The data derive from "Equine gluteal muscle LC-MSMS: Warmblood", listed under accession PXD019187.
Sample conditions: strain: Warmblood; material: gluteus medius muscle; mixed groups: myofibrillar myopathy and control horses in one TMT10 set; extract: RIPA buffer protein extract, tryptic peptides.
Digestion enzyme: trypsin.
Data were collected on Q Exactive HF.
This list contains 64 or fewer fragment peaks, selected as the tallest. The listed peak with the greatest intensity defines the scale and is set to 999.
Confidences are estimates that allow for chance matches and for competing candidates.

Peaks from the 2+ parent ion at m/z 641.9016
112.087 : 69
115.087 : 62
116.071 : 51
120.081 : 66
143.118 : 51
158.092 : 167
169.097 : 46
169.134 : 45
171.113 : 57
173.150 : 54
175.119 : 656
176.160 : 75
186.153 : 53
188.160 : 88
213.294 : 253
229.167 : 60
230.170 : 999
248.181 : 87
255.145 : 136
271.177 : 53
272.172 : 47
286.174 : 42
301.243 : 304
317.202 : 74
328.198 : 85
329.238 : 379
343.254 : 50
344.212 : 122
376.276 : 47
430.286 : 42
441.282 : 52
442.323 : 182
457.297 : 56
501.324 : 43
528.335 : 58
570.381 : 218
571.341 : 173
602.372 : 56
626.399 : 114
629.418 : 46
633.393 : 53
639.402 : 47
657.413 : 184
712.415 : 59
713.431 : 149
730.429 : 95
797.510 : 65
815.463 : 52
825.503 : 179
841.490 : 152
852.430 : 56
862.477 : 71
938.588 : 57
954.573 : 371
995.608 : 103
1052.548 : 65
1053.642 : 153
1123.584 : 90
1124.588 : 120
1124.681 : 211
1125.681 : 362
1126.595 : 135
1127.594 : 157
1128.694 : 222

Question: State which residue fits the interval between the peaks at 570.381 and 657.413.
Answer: That is a gap of 87.032, so it matches serine (S) (residue mass 87.032).

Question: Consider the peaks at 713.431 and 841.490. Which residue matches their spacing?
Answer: Subtraction gives 128.059, which matches the residue mass of glutamine (Q) (128.059).

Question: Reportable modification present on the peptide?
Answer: Yes. Modification entry: a TMT 6/10/11-plex tag on the N-terminus.

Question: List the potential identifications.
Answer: (tmt)-VLQSPALGLR 99%

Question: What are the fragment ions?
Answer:
m/z 175.119: y1
m/z 626.399: y6
m/z 713.431: y7
m/z 841.490: y8
m/z 954.573: y9
m/z 329.238: b1
m/z 442.323: b2
m/z 570.381: b3
m/z 657.413: b4
m/z 825.503: b6
m/z 938.588: b7
m/z 995.608: b8
m/z 158.092: y1-NH3
m/z 271.177: y2-NH3
m/z 328.198: y3-NH3
m/z 441.282: y4-NH3
m/z 639.402: b4-H2O
m/z 301.243: a1
m/z 629.418: a4
m/z 797.510: a6
m/z 633.393: precursor-NH3++
m/z 143.118: int(LG-CO)
m/z 169.097: int(PA)
m/z 171.113: int(LG)
m/z 112.087: R-NH3 immonium
m/z 230.170: cleaved tag

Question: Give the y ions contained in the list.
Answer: y1, y6, y7, y8 and y9.

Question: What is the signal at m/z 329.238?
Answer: The annotation at m/z 329.238 is b1, which stands for the first residue (V), charge 1+.

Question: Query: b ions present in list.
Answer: b1, b2, b3, b4, b6, b7 and b8.